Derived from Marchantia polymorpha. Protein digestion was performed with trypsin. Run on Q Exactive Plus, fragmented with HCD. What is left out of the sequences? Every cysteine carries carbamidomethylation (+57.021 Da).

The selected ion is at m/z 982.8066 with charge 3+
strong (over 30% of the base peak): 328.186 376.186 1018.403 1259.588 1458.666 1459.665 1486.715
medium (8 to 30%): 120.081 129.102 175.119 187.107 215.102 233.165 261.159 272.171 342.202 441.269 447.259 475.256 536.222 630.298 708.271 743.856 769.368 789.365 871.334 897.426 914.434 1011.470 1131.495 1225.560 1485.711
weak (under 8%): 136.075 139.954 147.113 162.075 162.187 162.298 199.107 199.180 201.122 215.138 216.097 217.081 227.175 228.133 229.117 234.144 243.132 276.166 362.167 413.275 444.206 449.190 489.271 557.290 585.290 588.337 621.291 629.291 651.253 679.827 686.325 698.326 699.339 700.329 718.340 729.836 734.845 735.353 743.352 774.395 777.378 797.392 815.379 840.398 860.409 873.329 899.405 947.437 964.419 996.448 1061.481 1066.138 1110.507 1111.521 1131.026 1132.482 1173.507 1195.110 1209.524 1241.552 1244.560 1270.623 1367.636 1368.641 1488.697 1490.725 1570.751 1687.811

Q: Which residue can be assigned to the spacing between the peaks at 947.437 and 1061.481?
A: The observed gap, 114.044, agrees with the residue mass of asparagine (N), 114.043.

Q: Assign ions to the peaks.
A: 120.081 = imm(F); 129.102 = y1-H2O; 136.075 = imm(Y); 147.113 = y1; 199.107 = y3++; 217.081 = b2; 234.144 = y2; 444.206 = b4; 557.290 = b5; 621.291 = y12-H2O++; 630.298 = y12++; 679.827 = y13++; 686.325 = b6; 699.339 = b13-NH3++; 700.329 = y6-H2O; 718.340 = y6; 789.365 = y7; 815.379 = b7; 860.409 = y8; 897.426 = b8-NH3; 914.434 = b8; 947.437 = y9; 1061.481 = y10; 1131.026 = y22++; 1241.552 = y12-H2O; 1259.588 = y12; 1570.751 = b15-H2O; 1687.811 = b16

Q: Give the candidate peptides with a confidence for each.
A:
#1 TDINLEEVKPSSTSSVPTNSAAFSSYSK, probability 0.90

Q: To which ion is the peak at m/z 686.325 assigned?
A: m/z 686.325 is b6: the first 6 residues (TDINLE), charge 1+.